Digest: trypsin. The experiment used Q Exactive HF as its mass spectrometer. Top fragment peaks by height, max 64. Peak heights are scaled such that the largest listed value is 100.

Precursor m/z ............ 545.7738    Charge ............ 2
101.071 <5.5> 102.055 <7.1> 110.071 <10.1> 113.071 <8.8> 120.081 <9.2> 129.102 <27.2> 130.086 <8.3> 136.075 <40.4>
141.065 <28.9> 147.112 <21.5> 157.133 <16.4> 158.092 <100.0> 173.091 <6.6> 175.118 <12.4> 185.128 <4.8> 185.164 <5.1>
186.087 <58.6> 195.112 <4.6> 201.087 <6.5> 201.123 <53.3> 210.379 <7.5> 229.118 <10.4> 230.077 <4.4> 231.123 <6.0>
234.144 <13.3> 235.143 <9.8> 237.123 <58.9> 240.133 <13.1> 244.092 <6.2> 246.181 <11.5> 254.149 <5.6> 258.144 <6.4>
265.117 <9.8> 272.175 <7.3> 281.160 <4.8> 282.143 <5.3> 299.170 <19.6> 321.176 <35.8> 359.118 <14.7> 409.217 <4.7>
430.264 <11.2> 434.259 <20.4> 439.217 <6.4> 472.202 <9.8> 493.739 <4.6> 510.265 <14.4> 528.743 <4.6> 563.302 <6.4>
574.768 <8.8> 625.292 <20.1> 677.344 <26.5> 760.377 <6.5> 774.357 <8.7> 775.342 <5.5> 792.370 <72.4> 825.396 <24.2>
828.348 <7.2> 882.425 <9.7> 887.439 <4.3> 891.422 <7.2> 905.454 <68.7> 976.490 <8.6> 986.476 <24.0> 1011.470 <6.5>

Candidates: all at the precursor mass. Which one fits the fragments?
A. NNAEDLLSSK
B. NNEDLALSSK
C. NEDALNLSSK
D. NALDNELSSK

D
b and y ion matches: 5 for A, 5 for B, 7 for C and 11 for D.

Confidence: 99%
Matched peaks: 147.112 is y1, 234.144 is y2, 321.176 is y3, 434.259 is y4, 563.302 is y5, 677.344 is y6, 792.370 is y7, 905.454 is y8, 976.490 is y9, 186.087 is b2, 299.170 is b3, 129.102 is y1-H2O, 130.086 is y1-NH3, 774.357 is y7-H2O, 775.342 is y7-NH3, 887.439 is y8-H2O, 281.160 is b3-H2O, 282.143 is b3-NH3, 158.092 is a2, 157.133 is int AL-CO, 185.128 is int AL, 201.123 is int LS, 229.118 is int LD, 230.077 is int DN, 244.092 is int NE, 359.118 is int DNE, 472.202 is int LDNE, 102.055 is imm(E)